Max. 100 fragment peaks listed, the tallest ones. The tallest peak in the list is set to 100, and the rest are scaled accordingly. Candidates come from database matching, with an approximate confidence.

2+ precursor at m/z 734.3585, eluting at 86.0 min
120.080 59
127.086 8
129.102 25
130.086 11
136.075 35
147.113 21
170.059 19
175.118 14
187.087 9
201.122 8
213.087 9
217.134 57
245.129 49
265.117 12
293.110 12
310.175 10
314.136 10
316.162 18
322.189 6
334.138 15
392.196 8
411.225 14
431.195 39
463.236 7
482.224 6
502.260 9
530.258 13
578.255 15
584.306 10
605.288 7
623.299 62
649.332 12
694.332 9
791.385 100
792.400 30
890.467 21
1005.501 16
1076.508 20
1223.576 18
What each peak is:
147.113: y1+
310.175: y2+
411.225: y3+
623.299: y5+
694.332: y6+
791.385: y7+
890.467: y8+
1005.501: y9+
1076.508: y10+
1223.576: y11+
245.129: b2+
392.196: b3+
463.236: b4+
578.255: b5+
129.102: y1-H2O+
130.086: y1-NH3+
605.288: y5-H2O+
530.258: y10-NH3++
217.134: a2+
213.087: internal-PD
265.117: internal-TY
314.136: internal-PDT
316.162: internal-PFA
334.138: internal-FAD
431.195: internal-PFAD
482.224: internal-PAPDT
120.080: F immonium
136.075: Y immonium
Peptide call: FPFADVPAPDTYK (confidence 99%)
Mods: none | Formula: C71H98N14O20 | Error: -3.9 ppm | Share of listed intensity explained: 83% | Cleavages seen: 10 of 12 | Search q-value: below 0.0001 | Protein match: Titin (Ttn, A0A8I5ZUN3) | Order not shown by the fragments: F1-P2, P9-D10

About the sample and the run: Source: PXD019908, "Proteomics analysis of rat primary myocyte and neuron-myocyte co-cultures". Sample from Rattus norvegicus. Proteins were cut into peptides with trypsin. The spectra were recorded on Q Exactive.